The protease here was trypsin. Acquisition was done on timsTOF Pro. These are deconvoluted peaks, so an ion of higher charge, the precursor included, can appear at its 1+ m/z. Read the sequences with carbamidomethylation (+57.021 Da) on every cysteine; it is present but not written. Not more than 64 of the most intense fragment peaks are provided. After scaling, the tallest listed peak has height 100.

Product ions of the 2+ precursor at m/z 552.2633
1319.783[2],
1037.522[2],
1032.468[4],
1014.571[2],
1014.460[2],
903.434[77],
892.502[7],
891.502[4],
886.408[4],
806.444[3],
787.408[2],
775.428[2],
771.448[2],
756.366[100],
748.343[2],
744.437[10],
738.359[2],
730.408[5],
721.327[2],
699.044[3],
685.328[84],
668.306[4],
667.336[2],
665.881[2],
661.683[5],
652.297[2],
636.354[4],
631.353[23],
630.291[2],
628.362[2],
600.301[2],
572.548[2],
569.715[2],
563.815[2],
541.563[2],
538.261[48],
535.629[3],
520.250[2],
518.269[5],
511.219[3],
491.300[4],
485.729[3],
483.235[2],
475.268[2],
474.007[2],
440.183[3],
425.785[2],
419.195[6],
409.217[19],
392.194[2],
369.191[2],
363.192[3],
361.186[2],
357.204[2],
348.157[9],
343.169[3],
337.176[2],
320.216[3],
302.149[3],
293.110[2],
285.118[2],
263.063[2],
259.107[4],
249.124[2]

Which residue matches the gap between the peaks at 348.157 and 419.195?
Delta = 71.038; match: alanine (A) (residue mass 71.037).

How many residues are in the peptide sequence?
Its length is 9 residues.

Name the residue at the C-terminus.
It is arginine (R).

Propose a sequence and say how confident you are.
1) AEFAFEYAR, probability 0.99

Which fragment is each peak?
* 343.169 = y5++
* 348.157 = b3
* 392.194 = y3-NH3
* 409.217 = y3
* 419.195 = b4
* 440.183 = internal FEY
* 511.219 = internal AFEY
* 520.250 = y4-H2O
* 538.261 = y4
* 668.306 = y5-NH3
* 685.328 = y5
* 738.359 = y6-H2O
* 756.366 = y6
* 886.408 = y7-NH3
* 903.434 = y7
* 1014.460 = y8-H2O
* 1032.468 = y8